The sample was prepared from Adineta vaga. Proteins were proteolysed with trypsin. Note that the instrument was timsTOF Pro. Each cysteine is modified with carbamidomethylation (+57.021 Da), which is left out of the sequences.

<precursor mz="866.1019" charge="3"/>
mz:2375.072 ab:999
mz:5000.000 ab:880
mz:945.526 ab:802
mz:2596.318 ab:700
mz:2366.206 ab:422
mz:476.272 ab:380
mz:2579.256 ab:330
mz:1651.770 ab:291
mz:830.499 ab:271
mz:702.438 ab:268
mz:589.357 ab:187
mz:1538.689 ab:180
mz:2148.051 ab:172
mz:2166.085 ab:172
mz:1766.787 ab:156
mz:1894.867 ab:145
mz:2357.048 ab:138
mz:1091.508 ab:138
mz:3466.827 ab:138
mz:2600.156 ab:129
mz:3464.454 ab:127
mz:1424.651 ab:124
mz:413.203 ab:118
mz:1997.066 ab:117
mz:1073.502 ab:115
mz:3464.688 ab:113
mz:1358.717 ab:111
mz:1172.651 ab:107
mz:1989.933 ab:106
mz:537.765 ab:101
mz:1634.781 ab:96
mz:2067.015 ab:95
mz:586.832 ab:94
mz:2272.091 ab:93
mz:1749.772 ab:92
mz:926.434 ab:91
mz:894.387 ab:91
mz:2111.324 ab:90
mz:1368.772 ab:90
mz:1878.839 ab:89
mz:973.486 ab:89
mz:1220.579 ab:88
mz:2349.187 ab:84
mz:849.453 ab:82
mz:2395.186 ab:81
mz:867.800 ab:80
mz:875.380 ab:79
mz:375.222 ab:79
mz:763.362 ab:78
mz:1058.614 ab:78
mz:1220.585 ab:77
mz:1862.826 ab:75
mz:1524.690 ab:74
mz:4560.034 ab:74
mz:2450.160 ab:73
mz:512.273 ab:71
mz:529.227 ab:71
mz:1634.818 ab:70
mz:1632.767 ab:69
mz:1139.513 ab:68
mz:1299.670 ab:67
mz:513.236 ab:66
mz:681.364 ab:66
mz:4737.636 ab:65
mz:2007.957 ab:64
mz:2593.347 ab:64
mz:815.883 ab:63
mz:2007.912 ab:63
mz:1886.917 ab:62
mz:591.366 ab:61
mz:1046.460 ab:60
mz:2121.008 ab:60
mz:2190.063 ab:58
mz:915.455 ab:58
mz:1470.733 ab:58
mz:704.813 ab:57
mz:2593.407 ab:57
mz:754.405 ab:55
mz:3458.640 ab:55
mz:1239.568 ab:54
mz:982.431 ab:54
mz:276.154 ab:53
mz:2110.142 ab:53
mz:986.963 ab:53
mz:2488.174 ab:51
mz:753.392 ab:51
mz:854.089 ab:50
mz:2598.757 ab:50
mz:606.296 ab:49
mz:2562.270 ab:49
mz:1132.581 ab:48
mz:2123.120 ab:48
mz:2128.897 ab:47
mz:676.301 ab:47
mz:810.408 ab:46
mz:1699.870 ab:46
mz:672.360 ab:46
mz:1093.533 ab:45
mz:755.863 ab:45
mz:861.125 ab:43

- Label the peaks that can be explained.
  y2 +EK at 276.154; y3 +V at 375.222; y4 +T at 476.272; y5 +L at 589.357; y6 +L at 702.438; y7 +Q at 830.499; y8 +D at 945.526; y9 +L at 1058.614; y10 +N at 1172.651; y10++ at 586.832; y12 +GE at 1358.717; y13++ +F at 753.392; y17 at 2067.015; y18 +V at 2166.085; y20 +SI at 2366.206; b9 at 1091.508; b12 +FGE at 1424.651; b13 +N at 1538.689; b14 +L at 1651.770; b15 +D at 1766.787; b16 +Q at 1894.867; b17 +L at 2007.957; b18 +L at 2121.008; b21 +TVE at 2450.160; y14-H2O at 1634.818; y18-H2O at 2148.051; y20-NH3 at 2349.187; b4-H2O at 413.203; b5-H2O at 512.273; b7-H2O at 763.362; b8-H2O at 926.434; b9-H2O at 1073.502; b10-H2O at 1220.579; b15-NH3 at 1749.772; b15-NH3++ at 875.380; b17-H2O at 1989.933

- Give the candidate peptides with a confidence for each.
  ETSIVNHYFFGENLDQLLTVEK
Match confidence: 99%

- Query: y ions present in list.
  y2, y3, y4, y5, y6, y7, y8, y9, y10, y12, y13, y17, y18 and y20.